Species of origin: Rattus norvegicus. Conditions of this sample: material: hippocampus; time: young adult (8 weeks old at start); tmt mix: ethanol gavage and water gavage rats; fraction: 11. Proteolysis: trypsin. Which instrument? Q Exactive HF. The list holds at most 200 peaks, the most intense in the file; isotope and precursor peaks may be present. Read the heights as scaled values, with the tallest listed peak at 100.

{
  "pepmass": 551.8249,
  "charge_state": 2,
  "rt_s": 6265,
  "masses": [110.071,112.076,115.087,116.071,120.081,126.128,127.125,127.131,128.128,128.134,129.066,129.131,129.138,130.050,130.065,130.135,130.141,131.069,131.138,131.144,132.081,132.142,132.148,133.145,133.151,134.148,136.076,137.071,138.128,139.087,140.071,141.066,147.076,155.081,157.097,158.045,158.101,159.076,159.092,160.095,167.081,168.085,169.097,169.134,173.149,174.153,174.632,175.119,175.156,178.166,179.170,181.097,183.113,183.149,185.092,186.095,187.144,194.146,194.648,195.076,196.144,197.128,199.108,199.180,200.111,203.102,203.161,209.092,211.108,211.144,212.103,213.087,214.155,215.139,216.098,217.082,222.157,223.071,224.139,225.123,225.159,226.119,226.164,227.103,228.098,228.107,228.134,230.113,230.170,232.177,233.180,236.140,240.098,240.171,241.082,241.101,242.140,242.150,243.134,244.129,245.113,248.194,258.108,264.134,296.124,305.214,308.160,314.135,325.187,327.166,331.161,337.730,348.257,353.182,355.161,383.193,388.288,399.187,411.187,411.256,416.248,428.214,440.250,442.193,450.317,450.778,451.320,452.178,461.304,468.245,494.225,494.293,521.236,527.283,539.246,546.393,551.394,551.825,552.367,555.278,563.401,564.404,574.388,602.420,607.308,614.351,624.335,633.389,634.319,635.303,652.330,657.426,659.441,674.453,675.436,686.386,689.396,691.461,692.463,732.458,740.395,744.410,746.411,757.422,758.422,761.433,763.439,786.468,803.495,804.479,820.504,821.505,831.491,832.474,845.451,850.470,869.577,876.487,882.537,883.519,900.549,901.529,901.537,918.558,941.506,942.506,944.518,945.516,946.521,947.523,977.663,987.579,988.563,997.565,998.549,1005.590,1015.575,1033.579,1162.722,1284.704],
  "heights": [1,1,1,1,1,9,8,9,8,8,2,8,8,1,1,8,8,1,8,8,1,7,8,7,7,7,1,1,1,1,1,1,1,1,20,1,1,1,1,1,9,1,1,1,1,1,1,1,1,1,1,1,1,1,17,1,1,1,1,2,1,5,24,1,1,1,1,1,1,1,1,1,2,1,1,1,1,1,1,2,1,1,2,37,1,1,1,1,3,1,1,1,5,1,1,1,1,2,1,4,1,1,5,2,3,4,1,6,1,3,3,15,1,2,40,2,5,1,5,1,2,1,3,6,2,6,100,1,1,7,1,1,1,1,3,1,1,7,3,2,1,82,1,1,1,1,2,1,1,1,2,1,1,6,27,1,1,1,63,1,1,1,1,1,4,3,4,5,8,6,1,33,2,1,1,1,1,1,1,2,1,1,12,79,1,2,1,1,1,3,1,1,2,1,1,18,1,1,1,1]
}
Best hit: (+42.01)-SASPGLPK(+304.21), very likely
Mods: acetylation on the N-terminus and a TMTpro tag on K8; Molecular formula: C43[13C]7H84N10[15N]2O15; Mass error: -0.2 ppm; Share of listed intensity explained: 27%; Bond coverage: 3 of 7; Neutral mass: 1101.635 Da
Assignments: tag reporter (126.128), tag reporter (127.125), tag reporter (127.131), tag reporter (128.128), tag reporter (128.134), tag reporter (129.131), tag reporter (129.138), tag reporter (130.135), tag reporter (130.141), tag reporter (131.138), tag reporter (131.144), tag reporter (132.142), tag reporter (132.148), tag reporter (133.145), tag reporter (133.151), tag reporter (134.148), whole tag (305.214), b5 (442.193), y1 (451.320), a6 (527.283), prec^2 (551.825), b6 (555.278), a7 (624.335), b7-H2O (634.319), b7 (652.330)